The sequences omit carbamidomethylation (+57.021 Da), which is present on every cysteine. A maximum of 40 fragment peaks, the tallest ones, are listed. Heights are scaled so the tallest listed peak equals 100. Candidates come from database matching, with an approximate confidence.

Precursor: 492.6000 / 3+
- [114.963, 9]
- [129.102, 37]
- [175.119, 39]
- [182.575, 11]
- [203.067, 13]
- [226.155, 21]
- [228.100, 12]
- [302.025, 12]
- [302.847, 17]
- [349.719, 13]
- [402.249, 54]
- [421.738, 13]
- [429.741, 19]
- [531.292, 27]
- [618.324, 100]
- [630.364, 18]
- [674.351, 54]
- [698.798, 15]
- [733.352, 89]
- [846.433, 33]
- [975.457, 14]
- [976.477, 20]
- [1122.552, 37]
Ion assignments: y1 +R at 175.119, y3 +QV at 402.249, y4 +E at 531.292, y5 +S at 618.324, y6 +D at 733.352, y7 +L at 846.433, y9 +FE at 1122.552, y11^2 +PK at 674.351, b2 +KP at 226.155, b5 +KFE at 630.364, b7^2 +LD at 429.741, int DS at 203.067
Leading candidate: KPKFELDSEQVR (very high, 99%)
Elemental formula: C65H106N18O21; Calculated mass: 1474.7780 Da; Cleavages seen: 9 of 11; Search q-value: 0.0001; From protein: N-alpha-acetyltransferase 35, NatC auxiliary subunit (NAA35, Q5VZE5); Residues: 604-615; Observed mass: 1474.778 Da; Order not fixed by the main ion series: F4-E5, Q10-V11

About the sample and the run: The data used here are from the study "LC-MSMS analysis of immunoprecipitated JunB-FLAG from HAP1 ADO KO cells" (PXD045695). Species: Homo sapiens. Sample details: strain: HAP1; material: cells; genotype: ADO knockout, transfected with JUNB-FLAG plasmid; health: chronic myelogenous leukemia derived cell line; treatment: non-targeting control siRNA; dose: 25 nM siRNA; medium: IMDM; extract: JUNB-FLAG immunoprecipitation (Flag-Trap), Arg-C digest. Acquisition: HCD on Orbitrap Eclipse.